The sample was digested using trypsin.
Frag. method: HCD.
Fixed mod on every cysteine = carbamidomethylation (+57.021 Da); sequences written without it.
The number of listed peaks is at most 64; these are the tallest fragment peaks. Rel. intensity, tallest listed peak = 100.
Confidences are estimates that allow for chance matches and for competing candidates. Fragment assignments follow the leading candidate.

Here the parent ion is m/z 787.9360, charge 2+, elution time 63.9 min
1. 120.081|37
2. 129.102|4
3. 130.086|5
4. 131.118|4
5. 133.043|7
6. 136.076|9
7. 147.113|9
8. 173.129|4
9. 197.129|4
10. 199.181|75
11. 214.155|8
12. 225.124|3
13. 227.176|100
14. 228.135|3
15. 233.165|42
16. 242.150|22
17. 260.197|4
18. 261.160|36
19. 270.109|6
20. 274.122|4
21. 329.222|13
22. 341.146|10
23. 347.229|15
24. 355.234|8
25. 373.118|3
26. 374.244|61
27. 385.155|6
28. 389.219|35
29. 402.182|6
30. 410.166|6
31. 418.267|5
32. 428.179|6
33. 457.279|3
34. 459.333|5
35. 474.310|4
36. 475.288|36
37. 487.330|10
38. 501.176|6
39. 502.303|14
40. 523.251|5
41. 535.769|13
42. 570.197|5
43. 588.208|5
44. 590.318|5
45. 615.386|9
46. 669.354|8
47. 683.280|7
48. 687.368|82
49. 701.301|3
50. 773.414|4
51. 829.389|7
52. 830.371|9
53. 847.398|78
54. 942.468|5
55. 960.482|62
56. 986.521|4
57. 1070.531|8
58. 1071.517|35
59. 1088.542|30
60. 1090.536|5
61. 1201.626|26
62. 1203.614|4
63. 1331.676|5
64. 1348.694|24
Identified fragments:
* 147.113 = y1 +K
* 260.197 = y2 +I
* 347.229 = y3 +S
* 418.267 = y4 +A
* 475.288 = y5 +G
* 590.318 = y6 +D
* 687.368 = y7 +P
* 847.398 = y8 +C
* 960.482 = y9 +I
* 1088.542 = y10 +Q
* 1201.626 = y11 +L
* 1348.694 = y12 +F
* 227.176 = b2 +II
* 374.244 = b3 +F
* 487.330 = b4 +L
* 615.386 = b5 +Q
* 129.102 = y1-H2O
* 130.086 = y1-NH3
* 329.222 = y3-H2O
* 457.279 = y5-H2O
* 669.354 = y7-H2O
* 829.389 = y8-H2O
* 830.371 = y8-NH3
* 942.468 = y9-H2O
* 1070.531 = y10-H2O
* 1071.517 = y10-NH3
* 535.769 = y10-H2O²⁺
* 1331.676 = y12-NH3
* 199.181 = a2
* 459.333 = a4
* 214.155 = internal LQ-CO
* 233.165 = internal IF-CO
* 242.150 = internal LQ
* 261.160 = internal IF
* 270.109 = internal PDG
* 274.122 = internal IC
* 341.146 = internal PDGA
* 355.234 = internal LQI
* 373.118 = internal CPD
* 389.219 = internal FLQ
* 402.182 = internal QIC
* 428.179 = internal PDGAS
* 502.303 = internal IFLQ
* 120.081 = imm F
* 133.043 = imm C(cam)
Best hit: IIFLQICPDGASIK
Certainty: 0.99
Theoretical neutral mass: 1573.8538 Da
Precursor mass error: +2.3 ppm
Matched intensity: 92%
Bonds covered: 12 of 13
Measured neutral mass: 1573.857 Da
Residues the ladder does not order: none